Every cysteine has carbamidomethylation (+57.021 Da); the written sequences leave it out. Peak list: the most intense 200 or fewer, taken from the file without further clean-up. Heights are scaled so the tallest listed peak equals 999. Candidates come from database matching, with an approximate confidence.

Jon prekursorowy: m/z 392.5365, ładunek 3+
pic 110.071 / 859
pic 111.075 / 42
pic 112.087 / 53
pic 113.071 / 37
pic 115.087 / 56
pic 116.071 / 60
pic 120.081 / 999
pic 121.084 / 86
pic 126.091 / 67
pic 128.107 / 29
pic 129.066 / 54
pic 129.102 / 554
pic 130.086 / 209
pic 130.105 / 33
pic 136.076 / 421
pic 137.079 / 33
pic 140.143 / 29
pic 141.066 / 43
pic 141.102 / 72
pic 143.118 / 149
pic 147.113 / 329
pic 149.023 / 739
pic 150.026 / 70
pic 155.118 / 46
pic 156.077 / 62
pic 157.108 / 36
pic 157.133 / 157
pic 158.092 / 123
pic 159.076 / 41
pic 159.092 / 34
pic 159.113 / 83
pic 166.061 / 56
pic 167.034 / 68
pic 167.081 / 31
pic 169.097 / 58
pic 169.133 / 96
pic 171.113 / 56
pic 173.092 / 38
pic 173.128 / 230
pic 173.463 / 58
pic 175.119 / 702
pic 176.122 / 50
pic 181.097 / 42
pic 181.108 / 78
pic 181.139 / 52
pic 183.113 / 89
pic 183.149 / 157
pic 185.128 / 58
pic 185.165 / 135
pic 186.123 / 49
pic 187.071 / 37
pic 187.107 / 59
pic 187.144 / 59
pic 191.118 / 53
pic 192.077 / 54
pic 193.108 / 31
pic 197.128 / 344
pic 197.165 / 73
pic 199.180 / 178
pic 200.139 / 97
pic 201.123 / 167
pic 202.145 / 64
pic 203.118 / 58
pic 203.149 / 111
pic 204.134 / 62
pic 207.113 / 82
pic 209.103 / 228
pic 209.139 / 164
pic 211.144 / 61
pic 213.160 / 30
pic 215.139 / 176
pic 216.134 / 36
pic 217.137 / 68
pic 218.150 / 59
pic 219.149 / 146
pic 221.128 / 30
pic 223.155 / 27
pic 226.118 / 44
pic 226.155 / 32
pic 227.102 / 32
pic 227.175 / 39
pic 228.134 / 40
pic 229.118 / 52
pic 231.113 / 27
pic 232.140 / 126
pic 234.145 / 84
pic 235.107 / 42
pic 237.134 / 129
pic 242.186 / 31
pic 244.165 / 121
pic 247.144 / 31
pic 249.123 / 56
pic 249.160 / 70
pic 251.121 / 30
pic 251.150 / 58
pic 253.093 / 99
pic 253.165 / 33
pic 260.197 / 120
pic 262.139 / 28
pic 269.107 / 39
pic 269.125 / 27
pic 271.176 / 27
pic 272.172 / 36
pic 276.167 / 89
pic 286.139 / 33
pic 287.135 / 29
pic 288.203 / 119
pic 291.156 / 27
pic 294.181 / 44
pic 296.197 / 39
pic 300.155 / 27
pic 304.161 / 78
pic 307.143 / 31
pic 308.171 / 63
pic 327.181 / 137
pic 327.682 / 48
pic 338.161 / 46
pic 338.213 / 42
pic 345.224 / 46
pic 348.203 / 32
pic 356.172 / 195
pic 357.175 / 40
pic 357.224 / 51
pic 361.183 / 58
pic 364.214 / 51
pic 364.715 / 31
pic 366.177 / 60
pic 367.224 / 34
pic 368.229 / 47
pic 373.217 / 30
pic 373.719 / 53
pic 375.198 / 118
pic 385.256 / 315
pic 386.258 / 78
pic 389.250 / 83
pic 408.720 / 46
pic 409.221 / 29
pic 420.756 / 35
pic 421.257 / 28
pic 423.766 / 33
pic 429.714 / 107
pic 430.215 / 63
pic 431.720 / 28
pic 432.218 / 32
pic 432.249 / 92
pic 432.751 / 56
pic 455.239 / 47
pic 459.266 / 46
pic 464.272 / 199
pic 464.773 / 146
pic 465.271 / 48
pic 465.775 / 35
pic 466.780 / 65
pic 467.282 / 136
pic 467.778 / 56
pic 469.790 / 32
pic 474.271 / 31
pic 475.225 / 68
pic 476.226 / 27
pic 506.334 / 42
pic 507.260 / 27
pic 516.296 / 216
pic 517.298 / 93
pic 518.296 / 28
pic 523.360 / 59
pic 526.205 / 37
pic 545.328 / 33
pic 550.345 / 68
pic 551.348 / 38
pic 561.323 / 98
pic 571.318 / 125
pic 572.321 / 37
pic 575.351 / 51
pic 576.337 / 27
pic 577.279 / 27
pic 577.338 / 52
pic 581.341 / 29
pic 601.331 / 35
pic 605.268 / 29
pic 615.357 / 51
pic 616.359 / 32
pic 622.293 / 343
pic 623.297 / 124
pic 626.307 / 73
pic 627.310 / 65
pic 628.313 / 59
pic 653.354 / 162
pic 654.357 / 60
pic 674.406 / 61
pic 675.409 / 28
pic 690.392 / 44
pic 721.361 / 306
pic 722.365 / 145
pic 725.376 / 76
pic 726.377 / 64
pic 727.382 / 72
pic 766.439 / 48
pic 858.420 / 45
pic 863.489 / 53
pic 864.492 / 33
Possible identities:
1. VFAHVFNGER (prob. 99%)
Modified residues: none | Molecular formula: C54H78N16O14 | Theoretical neutral mass: 1174.5883 Da | Explained intensity: 27% | Bond coverage: 8 of 9 | Observed mass: 1174.588 Da
Assigned peaks: 110.071 (immonium H), 111.075 (immonium H isotope), 112.087 (immonium R-NH3), 120.081 (immonium F), 121.084 (immonium F isotope), 157.108 (y1-H2O+), 158.092 (y1-NH3+), 175.119 (y1+), 176.122 (y1+ isotope), 181.097 (y3++), 219.149 (a2+), 247.144 (b2+), 287.135 (y2-NH3+), 304.161 (y2+), 308.171 (int. AHV), 356.172 (int. FAH), 357.175 (int. FAH isotope), 361.183 (y3+), 429.714 (y7++), 430.215 (y7++ isotope), 455.239 (b4+), 475.225 (y4+), 476.226 (y4+ isotope), 605.268 (y5-NH3+), 622.293 (y5+), 623.297 (y5+ isotope), 721.361 (y6+), 722.365 (y6+ isotope), 858.420 (y7+)

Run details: For digestion, trypsin was used. Spectra were acquired by HCD fragmentation; the instrument was Orbitrap Fusion.